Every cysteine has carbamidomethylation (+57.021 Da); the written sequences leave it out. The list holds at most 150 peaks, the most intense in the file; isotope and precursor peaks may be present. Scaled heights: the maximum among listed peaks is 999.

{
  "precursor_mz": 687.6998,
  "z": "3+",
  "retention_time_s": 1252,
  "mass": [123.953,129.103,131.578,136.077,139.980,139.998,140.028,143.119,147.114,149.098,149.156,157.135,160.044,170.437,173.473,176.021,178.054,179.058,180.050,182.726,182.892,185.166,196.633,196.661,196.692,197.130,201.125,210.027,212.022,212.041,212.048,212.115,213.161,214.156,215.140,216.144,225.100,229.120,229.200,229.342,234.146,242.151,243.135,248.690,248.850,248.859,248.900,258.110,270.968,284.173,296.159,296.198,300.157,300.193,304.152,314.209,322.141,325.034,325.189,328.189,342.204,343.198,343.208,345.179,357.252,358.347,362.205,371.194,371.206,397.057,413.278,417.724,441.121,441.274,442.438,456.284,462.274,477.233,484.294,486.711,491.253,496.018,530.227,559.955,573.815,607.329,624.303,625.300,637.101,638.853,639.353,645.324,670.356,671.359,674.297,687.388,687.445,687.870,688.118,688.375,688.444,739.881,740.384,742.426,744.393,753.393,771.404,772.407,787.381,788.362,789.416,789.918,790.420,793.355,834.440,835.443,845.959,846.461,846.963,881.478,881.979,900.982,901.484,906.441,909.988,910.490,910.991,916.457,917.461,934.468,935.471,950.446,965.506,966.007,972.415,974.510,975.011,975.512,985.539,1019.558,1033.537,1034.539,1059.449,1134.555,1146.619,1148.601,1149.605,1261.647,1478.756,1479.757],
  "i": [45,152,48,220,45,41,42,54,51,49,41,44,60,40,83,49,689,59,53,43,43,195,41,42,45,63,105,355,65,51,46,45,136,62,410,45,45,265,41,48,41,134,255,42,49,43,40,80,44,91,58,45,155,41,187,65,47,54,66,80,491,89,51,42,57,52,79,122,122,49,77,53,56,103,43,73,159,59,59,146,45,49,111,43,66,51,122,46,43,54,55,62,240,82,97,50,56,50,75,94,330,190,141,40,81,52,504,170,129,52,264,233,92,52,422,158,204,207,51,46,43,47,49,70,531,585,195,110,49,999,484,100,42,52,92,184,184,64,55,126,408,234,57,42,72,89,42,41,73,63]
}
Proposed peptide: LEGAIVSDKEGKPIFDQSK (confidence 0.99)
Modifications: none; Monoisotopic mass: 2060.0790 Da; Cleavages seen: 15 of 18; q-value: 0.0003; Protein's organism: Kuenenia stuttgartiensis; Observed mass: 2060.078 Da; Cleavage: one end was not made by the enzyme; Residues the ladder does not order: S7-D8, G11-K12, P13-I14
Peak annotations: y1 (147.114) | y2 (234.146) | y3 (362.205) | y4 (477.233) | y5 (624.303) | y7 (834.440) | y7^2+ (417.724) | y9 (1019.558) | y10 (1148.601) | y11^2+ (638.853) | y13 (1478.756) | y13^2+ (739.881) | y14^2+ (789.416) | y15^2+ (845.959) | y16^2+ (881.478) | y17^2+ (909.988) | y18^2+ (974.510) | b2 (243.135) | b3 (300.157) | b4 (371.194) | y1-H2O (129.103) | y3-NH3 (345.179) | y17-H2O^2+ (900.982) | y18-H2O^2+ (965.506) | a2 (215.140) | a4 (343.198) | internal GAI (242.151) | internal EGA (258.110) | internal IVS (300.193) | a2 isotope (216.144) | y5 isotope (625.300) | y11^2+ isotope (639.353) | y13^2+ isotope (740.384) | y14^2+ isotope (789.918) | y14^2+ 2nd isotope (790.420) | y7 isotope (835.443) | y15^2+ isotope (846.461) | y15^2+ 2nd isotope (846.963) | y16^2+ isotope (881.979) | y17-H2O^2+ isotope (901.484) | y17^2+ isotope (910.490) | y17^2+ 2nd isotope (910.991) | y18-H2O^2+ isotope (966.007) | y18^2+ isotope (975.011) | y18^2+ 2nd isotope (975.512) | y10 isotope (1149.605) | y13 isotope (1479.757)

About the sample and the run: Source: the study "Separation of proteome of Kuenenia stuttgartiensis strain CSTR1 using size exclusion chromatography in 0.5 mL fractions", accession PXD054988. Source species: Candidatus Kuenenia stuttgartensis. Recorded for this sample: run type: fraction series; strain: CSTR1; material: cell extract; extract: size exclusion fraction F17 (0.5 mL); fraction: F17. The proteins underwent trypsin digestion. How were the spectra acquired? On Orbitrap Fusion, using HCD.